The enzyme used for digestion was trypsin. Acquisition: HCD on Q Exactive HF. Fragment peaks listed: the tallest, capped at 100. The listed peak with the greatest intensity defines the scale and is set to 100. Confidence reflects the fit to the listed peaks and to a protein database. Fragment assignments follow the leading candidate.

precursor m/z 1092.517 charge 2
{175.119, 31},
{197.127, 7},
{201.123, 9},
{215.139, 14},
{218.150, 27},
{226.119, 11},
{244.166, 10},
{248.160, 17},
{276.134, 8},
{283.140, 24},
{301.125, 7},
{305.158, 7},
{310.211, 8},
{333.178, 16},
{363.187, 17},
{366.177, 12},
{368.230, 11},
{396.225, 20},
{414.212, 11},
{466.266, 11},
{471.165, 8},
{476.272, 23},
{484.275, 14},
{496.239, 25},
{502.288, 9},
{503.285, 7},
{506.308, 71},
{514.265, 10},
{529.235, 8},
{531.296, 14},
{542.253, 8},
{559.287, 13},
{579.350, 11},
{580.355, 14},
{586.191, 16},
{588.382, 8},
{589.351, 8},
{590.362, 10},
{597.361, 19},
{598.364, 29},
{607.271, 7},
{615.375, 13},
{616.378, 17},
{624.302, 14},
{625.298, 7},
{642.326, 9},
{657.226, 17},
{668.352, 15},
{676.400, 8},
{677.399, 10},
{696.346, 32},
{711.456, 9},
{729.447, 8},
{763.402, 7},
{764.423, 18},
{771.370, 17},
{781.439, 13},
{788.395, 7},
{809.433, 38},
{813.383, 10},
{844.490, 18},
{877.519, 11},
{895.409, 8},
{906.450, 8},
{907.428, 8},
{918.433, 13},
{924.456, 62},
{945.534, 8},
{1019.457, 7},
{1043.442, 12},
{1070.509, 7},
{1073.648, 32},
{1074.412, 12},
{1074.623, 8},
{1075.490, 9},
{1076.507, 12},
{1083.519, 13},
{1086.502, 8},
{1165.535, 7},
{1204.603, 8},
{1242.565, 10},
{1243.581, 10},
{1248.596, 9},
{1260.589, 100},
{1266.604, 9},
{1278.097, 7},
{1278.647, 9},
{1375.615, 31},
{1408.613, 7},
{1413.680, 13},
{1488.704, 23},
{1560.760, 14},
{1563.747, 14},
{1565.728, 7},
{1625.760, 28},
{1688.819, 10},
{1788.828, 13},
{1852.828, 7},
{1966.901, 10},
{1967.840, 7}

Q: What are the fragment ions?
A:
m/z 218.150: y2
m/z 333.178: y3
m/z 496.239: y4
m/z 624.302: y5
m/z 771.370: y6
m/z 918.433: y7
m/z 1076.507: y9
m/z 1260.589: y11
m/z 1375.615: y12
m/z 1488.704: y13
m/z 1625.760: y14
m/z 813.383: y14^2
m/z 1788.828: y15
m/z 283.140: b3
m/z 396.225: b4
m/z 559.287: b5
m/z 696.346: b6
m/z 809.433: b7
m/z 924.456: b8
m/z 1266.604: b12
m/z 1413.680: b13
m/z 1560.760: b14
m/z 1688.819: b15
m/z 1966.901: b17
m/z 201.123: y2-17
m/z 607.271: y5-17
m/z 906.450: b8-18
m/z 907.428: b8-17
m/z 1248.596: b12-18
m/z 625.298: b12-17^2
m/z 368.230: a4
m/z 531.296: a5
m/z 668.352: a6
m/z 781.439: a7
m/z 1083.519: precursor-18^2
m/z 226.119: int(PQ)
m/z 276.134: int(FQ)
m/z 366.177: int(HLD)
m/z 414.212: int(LYH)

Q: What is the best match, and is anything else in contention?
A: GPQLYHLDPSGTFFQYDAK - strong

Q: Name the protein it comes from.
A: Proteasome subunit alpha type (pdam_00016066, A0A3M6TVJ9, Pocillopora damicornis), residues 150 to 168; it is shared, with other genes numbering 1.

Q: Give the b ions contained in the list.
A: b3, b4, b5, b6, b7, b8, b12, b13, b14, b15 and b17.

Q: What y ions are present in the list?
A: y2, y3, y4, y5, y6, y7, y9, y11, y12, y13, y14 and y15.